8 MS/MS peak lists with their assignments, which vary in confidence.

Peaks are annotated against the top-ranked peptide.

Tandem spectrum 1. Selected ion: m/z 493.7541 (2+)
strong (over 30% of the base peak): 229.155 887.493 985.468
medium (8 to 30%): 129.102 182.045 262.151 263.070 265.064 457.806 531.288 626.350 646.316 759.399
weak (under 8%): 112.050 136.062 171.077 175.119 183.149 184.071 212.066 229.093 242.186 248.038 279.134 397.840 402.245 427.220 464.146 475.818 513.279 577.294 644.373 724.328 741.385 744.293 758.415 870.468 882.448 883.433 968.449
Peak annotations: 175.119 y_1 +R, 402.245 y_3 +NI, 531.288 y_4 +E, 644.373 y_5 +I, 758.415 y_6 +N, 229.093 b_2 +NN, 513.279 y_4-18, 741.385 y_6-17, 212.066 b_2-17
Match: NNNIENIR
Estimated probability: 0.90
PTMs: none
Precursor error: -0.5 ppm
Matched intensity: 10%
Bonds covered: 5 of 7
Species: Exaiptasia diaphana

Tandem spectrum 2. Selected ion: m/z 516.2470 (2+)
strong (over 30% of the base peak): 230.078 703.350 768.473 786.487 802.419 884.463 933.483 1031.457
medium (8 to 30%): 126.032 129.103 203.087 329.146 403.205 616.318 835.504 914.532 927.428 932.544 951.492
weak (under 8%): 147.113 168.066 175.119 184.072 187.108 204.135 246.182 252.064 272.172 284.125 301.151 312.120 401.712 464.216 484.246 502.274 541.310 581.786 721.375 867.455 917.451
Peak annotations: 175.119 y_1 +R, 403.205 y_3 +NN, 502.274 y_4 +V, 616.318 y_5 +N, 703.350 y_6 +S, 802.419 y_7 +V, 401.712 y_7^2+, 917.451 y_8 +D, 230.078 b_2 +ND, 329.146 b_3 +V, 312.120 b_3-17, 301.151 a_3
Match: NDVSNVNNR
Estimated probability: 0.99
PTMs: none
Precursor error: +0.3 ppm
Matched intensity: 35%
Bonds covered: 7 of 8
Species: Exaiptasia diaphana

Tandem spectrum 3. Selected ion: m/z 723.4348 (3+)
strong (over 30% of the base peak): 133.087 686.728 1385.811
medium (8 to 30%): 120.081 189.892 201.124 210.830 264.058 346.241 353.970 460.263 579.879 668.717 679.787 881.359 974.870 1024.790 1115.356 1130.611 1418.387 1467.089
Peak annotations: nothing assigned
Match: no reliable match

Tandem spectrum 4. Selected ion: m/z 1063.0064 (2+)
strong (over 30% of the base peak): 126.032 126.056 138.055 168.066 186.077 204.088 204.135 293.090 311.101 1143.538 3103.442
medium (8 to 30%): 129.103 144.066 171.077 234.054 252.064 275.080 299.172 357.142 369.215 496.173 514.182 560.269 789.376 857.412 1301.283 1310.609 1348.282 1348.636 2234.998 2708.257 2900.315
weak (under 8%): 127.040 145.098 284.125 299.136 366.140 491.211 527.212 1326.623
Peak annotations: nothing assigned
Match: unassigned

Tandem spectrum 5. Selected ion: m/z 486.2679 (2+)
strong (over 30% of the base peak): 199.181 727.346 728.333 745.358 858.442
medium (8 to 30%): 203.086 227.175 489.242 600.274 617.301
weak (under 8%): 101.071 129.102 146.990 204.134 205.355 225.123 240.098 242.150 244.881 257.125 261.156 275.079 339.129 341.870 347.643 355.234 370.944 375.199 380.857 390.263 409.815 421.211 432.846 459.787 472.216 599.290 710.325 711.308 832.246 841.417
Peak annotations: 204.134 y_2 +GK, 261.156 y_3 +G, 375.199 y_4 +N, 489.242 y_5 +N, 617.301 y_6 +Q, 745.358 y_7 +Q, 858.442 y_8 +L, 227.175 b_2 +LL, 355.234 b_3 +Q, 129.102 y_1-18, 472.216 y_5-17, 600.274 y_6-17, 728.333 y_7-17, 841.417 y_8-17, 421.211 y_8-17^2+, 199.181 a_2, 242.150 internal LQ, 257.125 internal QQ, 101.071 imm. Q
Match: LLQQNNGGK
Estimated probability: 0.85
Next best: ILQQNNGGK (0.15)
I/L variants: identical fragment masses.
PTMs: none
Precursor error: +1.7 ppm
Matched intensity: 81%
Bonds covered: 7 of 8

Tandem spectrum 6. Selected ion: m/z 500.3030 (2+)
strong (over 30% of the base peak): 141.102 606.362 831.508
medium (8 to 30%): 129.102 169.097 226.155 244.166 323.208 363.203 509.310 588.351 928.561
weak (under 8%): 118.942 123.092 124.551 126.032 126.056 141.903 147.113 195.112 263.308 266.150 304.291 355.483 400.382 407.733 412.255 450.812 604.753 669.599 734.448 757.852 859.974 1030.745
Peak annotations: 147.113 y_1 +K, 244.166 y_2 +P, 412.255 y_4 +PA, 509.310 y_5 +P, 606.362 y_6 +P, 831.508 y_8 +PK, 928.561 y_9 +P, 169.097 b_2 +AP, 266.150 b_3 +P, 588.351 b_6 +KPP, 129.102 y_1-18, 226.155 y_2-18, 141.102 a_2, 195.112 internal PP, 323.208 internal PPK, 363.203 internal PPPA
Match: APPKPPPAPK
Estimated probability: 0.99
PTMs: none
Precursor error: +0.1 ppm
Matched intensity: 86%
Bonds covered: 8 of 9
Species: Exaiptasia diaphana

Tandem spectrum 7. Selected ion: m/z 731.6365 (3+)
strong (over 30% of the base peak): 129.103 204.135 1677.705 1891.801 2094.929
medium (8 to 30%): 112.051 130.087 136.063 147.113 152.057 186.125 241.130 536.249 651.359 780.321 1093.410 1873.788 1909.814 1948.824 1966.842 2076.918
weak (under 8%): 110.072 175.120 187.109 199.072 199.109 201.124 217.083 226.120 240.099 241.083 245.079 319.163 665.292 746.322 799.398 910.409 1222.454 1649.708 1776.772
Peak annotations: 147.113 y_1 +K, 204.135 y_2 +G, 319.163 y_3 +D, 536.249 b_4, 665.292 b_5 +E, 780.321 b_6 +D, 129.103 y_1-18, 130.087 y_1-17, 186.125 y_2-18, 187.109 y_2-17, 241.130 b_2-17, 1093.410 b_9-98, 1222.454 b_10-98, 746.322 b_12-98^2+, 1677.705 b_14-98, 1776.772 b_15-98, 1891.801 b_16-98, 1948.824 b_17-98, 217.083 internal DE-28, 245.079 internal DE
Match: TRYDEDS[Phospho]EDELRGEVDGK
Estimated probability: 0.99
PTMs: phosphorylation on S7
Precursor error: -1.4 ppm
Matched intensity: 65%
Bonds covered: 6 of 17
Species: Exaiptasia diaphana

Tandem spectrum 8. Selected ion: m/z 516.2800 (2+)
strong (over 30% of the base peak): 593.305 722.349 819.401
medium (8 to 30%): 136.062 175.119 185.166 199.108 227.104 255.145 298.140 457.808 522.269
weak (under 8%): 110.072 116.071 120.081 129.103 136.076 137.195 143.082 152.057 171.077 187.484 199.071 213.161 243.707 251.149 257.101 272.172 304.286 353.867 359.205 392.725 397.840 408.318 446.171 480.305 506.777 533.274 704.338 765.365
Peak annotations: 175.119 y_1 +R, 272.172 y_2 +P, 359.205 y_3 +S, 522.269 y_4 +Y, 593.305 y_5 +A, 722.349 y_6 +E, 819.401 y_7 +P, 213.161 b_2 +VL, 255.145 y_2-17, 704.338 y_6-18, 185.166 a_2, 199.108 internal PE-28, 227.104 internal PE, 298.140 internal PEA, 136.076 imm. Y
Match: VLPEAYSPR
Estimated probability: 0.99
PTMs: none
Precursor error: +0.7 ppm
Matched intensity: 82%
Bonds covered: 7 of 8

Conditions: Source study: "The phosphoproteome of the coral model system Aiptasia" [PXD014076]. The biological material was derived from Exaiptasia diaphana. The peptides come from proteins digested with trypsin. These are deconvoluted peaks, so an ion of higher charge, the precursor included, can appear at its 1+ m/z.